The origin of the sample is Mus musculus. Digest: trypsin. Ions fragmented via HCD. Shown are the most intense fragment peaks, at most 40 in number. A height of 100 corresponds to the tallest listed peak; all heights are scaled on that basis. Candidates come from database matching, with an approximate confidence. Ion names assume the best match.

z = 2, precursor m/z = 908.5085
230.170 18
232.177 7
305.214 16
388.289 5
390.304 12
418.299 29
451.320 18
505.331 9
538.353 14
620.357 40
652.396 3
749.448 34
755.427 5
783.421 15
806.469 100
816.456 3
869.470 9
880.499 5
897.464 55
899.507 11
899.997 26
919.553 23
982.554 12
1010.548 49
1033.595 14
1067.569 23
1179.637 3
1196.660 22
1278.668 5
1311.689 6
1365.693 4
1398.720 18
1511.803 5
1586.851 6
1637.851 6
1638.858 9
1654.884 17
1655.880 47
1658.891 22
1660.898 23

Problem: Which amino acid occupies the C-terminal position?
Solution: K, lysine.

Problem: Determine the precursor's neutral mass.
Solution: 1815.002 Da, where the mass equals 2 times (m/z − 1.00728).

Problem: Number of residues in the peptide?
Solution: Number of residues: 11.

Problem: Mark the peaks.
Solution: intact tag 305.214, a(1) 390.304, b(1) 418.299, y(1) 451.320, b(2) 505.331, y(2) 538.353, b(3) 620.357, y(3) 652.396, y(4) 749.448, a(4) 755.427, b(4) 783.421, y(5) 806.469, a(5) 869.470, b(5) 897.464, p-18^2+ 899.507, p-17^2+ 899.997, y(6) 919.553, a(6) 982.554, b(6) 1010.548, y(7) 1033.595, b(7) 1067.569, y(8)-17 1179.637, y(8) 1196.660, b(9) 1278.668, y(9) 1311.689, b(10) 1365.693, y(10) 1398.720

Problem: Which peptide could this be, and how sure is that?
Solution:
1. [TMTpro]-LSDYNIGPNSK[TMTpro], 99%

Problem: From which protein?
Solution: Ubiquitin-like protein 4A (Ubl4a, P21126), residues 56 to 66 (shared; other genes: 2).

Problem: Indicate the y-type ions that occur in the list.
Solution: y1, y2, y3, y4, y5, y6, y7, y8, y9 and y10.